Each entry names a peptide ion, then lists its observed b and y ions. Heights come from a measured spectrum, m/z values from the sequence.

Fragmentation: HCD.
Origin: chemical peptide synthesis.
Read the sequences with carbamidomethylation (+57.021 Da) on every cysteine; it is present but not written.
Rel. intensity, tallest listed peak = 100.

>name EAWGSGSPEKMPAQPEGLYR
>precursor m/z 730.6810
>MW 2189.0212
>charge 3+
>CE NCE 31
[175.119,7] = y1
[201.087,8] = b2
[338.182,2] = y2
[367.695,21] = y6^2
[387.166,2] = b3
[444.188,3] = b4
[508.288,21] = y4
[515.769,8] = y9^2
[637.330,6] = y5
[645.337,7] = y11^2
[675.273,3] = b7
[734.383,100] = y6
[758.385,24] = y13^2
[801.901,2] = y14^2
[830.412,15] = y15^2
[862.442,13] = y7
[873.928,14] = y16^2
[902.438,41] = y17^2
[933.479,12] = y8
[995.478,7] = y18^2
[1030.532,77] = y9
[1160.504,3] = b11
[1161.572,19] = y10
[1289.667,2] = y11

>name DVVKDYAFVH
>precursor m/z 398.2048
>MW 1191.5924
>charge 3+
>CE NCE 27
[156.077,100] = y1
[201.610,3] = y3^2
[215.103,21] = b2
[237.129,4] = y4^2
[255.145,24] = y2
[314.171,2] = b3
[402.214,31] = y3
[440.222,40] = y7^2
[442.266,1] = b4
[473.251,17] = y4
[489.756,44] = y8^2
[539.290,5] = y9^2
[557.293,8] = b5
[636.314,10] = y5
[720.356,9] = b6
[751.341,38] = y6
[879.436,5] = y7

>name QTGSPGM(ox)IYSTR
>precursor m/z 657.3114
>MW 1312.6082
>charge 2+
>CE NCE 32
[175.119,9] = y1
[230.114,21] = b2
[276.167,7] = y2
[287.135,4] = b3
[363.199,26] = y3
[374.167,10] = b4
[393.694,2] = y6^2
[470.731,100] = y8^2
[514.247,6] = y9^2
[526.262,45] = y4
[593.282,2] = y11^2
[639.346,32] = y5
[786.381,12] = y6
[843.403,28] = y7
[940.456,88] = y8
[1027.488,7] = y9
[1084.509,36] = y10
[1185.557,7] = y11

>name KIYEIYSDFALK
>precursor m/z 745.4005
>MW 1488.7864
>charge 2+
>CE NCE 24
[147.113,12] = y1
[242.186,23] = b2
[260.197,10] = y2
[331.234,5] = y3
[405.250,9] = b3
[478.302,21] = y4
[534.292,9] = b4
[580.287,3] = b9^2
[593.329,3] = y5
[615.806,3] = b10^2
[624.811,3] = y10^2
[647.376,19] = b5
[680.361,14] = y6
[681.353,4] = y11^2
[810.440,7] = b6
[843.425,46] = y7
[897.472,3] = b7
[956.509,28] = y8
[1012.499,17] = b8
[1085.551,26] = y9
[1159.567,5] = b9
[1230.604,19] = b10
[1248.615,100] = y10
[1343.688,14] = b11
[1361.699,30] = y11

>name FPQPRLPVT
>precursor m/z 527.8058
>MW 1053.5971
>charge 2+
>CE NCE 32
[120.066,11] = y1
[245.128,10] = b2
[316.187,4] = y3
[370.216,6] = b6^2
[373.187,7] = b3
[418.742,10] = b7^2
[454.272,54] = y8^2
[468.277,8] = b8^2
[585.372,2] = y5
[626.341,2] = b5
[682.425,100] = y6
[739.425,8] = b6
[810.483,33] = y7
[907.536,15] = y8
[935.546,6] = b8

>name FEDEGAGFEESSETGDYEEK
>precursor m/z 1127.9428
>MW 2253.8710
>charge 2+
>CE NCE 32
[276.155,21] = y2
[277.118,55] = b2
[392.145,62] = b3
[568.261,82] = y4
[740.310,61] = y6
[841.357,87] = y7
[970.400,34] = y8
[1057.432,45] = y9
[1144.464,87] = y10
[1273.507,82] = y11
[1402.549,100] = y12
[1549.618,36] = y13
[1606.639,86] = y14
[1734.698,36] = y16

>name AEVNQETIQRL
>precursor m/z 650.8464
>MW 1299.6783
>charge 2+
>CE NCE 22
[132.102,1] = y1
[201.087,81] = b2
[288.203,56] = y2
[300.155,40] = b3
[414.198,23] = b4
[416.262,58] = y3
[444.251,6] = y7^2
[501.272,29] = y8^2
[529.346,37] = y4
[542.257,27] = b5
[550.807,99] = y9^2
[585.299,90] = b10^2
[615.328,6] = y10^2
[630.393,68] = y5
[671.299,28] = b6
[759.436,76] = y6
[772.347,12] = b7
[885.431,20] = b8
[887.495,54] = y7
[1001.537,100] = y8
[1013.490,18] = b9
[1100.606,36] = y9

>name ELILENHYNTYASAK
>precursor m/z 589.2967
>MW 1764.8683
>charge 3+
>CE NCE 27
[147.113,2] = y1
[218.150,2] = y2
[243.134,16] = b2
[305.182,3] = y3
[356.218,3] = b3
[376.219,3] = y4
[527.751,8] = y9^2
[539.282,3] = y5
[584.773,23] = y10^2
[649.294,45] = y11^2
[705.836,100] = y12^2
[754.373,7] = y7
[762.378,42] = y13^2
[818.920,2] = y14^2
[917.436,5] = y8
[1054.495,2] = y9